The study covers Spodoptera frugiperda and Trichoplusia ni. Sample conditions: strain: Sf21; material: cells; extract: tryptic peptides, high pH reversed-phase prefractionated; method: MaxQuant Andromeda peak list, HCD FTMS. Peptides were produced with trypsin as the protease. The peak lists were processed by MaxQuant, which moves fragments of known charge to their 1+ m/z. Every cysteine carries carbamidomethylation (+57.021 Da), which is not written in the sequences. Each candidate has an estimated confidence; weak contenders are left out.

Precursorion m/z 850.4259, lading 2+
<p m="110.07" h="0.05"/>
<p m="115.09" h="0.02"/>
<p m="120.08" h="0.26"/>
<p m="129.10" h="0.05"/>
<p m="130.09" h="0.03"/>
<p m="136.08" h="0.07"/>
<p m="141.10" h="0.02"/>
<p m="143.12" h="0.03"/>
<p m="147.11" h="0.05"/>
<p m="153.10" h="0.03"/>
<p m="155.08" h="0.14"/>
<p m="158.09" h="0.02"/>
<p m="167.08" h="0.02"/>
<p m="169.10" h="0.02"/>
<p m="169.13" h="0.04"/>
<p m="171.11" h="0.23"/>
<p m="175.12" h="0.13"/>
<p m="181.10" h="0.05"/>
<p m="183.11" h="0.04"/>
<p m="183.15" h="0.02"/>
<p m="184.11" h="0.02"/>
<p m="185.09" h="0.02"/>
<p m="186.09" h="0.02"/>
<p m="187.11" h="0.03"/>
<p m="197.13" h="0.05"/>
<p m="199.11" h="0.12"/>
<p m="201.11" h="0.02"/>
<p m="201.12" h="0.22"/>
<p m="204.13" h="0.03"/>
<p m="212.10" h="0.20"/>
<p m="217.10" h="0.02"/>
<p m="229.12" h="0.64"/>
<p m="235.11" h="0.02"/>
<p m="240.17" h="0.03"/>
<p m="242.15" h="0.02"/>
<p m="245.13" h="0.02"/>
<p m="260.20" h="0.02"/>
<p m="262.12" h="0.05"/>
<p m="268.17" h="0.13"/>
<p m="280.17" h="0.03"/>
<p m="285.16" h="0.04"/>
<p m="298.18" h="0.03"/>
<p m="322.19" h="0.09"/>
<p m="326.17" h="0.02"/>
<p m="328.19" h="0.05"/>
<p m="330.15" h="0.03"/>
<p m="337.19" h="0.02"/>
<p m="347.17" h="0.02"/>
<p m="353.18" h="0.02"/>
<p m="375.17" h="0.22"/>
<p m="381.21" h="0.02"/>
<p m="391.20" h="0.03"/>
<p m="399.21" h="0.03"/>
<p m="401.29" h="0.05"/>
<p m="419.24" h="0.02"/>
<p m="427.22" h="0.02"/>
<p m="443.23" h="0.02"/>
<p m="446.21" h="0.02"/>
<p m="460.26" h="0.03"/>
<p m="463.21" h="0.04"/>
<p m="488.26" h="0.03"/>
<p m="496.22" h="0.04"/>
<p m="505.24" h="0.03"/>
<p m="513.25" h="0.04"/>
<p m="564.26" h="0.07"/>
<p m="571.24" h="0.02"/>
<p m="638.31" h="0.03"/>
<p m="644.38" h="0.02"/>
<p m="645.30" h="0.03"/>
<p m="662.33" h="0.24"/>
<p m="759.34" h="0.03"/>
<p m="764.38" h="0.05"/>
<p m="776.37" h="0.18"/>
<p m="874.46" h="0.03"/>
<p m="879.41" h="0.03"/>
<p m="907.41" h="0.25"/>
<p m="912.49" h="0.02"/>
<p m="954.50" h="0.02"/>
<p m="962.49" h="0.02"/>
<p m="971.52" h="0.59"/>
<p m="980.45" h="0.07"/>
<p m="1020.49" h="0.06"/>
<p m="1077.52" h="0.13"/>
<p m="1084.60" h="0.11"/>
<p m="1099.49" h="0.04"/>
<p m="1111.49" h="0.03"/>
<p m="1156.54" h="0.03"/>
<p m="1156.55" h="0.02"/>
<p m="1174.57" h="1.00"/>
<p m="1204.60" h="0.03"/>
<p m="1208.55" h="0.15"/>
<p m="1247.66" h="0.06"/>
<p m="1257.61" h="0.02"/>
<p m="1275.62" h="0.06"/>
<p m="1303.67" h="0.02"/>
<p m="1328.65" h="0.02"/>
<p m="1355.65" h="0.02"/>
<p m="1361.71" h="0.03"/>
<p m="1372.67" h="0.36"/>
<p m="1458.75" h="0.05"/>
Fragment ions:
* 175.12 = y1 +R
* 322.19 = y2 +F
* 662.33 = y5 +PNE
* 776.37 = y6 +N
* 907.41 = y7 +M
* 1020.49 = y8 +I
* 1077.52 = y9 +G
* 1174.57 = y10 +P
* 1275.62 = y11 +T
* 638.31 = y11^2+
* 1372.67 = y12 +P
* 229.12 = b2 +VE
* 328.19 = b3 +V
* 158.09 = y1-NH3
* 645.30 = y5-NH3
* 759.34 = y6-NH3
* 1156.55 = y10-H2O
* 1257.61 = y11-H2O
* 1355.65 = y12-NH3
* 201.12 = a2
* 143.12 = int GI-CO
* 155.08 = int PG
* 169.13 = int VP-CO
* 171.11 = int GI
* 181.10 = int PT-H2O
* 184.11 = int NP-CO
* 197.13 = int VP
* 199.11 = int PT
* 212.10 = int NP
* 268.17 = int PGI
* 280.17 = int VPT-H2O
* 298.18 = int VPT
* 326.17 = int EVP
* 353.18 = int PTPG
* 399.21 = int PGIM
* 427.22 = int EVPT
* 513.25 = int PGIMN
* 120.08 = imm F
Assignment: VEVPTPGIMNPNEFR, 0.99
Modified residues: none; Formula: C75H118N20O23S; Monoisotopic mass: 1698.8399 Da; Mass error: -1.6 ppm; Bonds covered: 11 of 14; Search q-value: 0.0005; Order taken from the database: V1-E2, P11-E13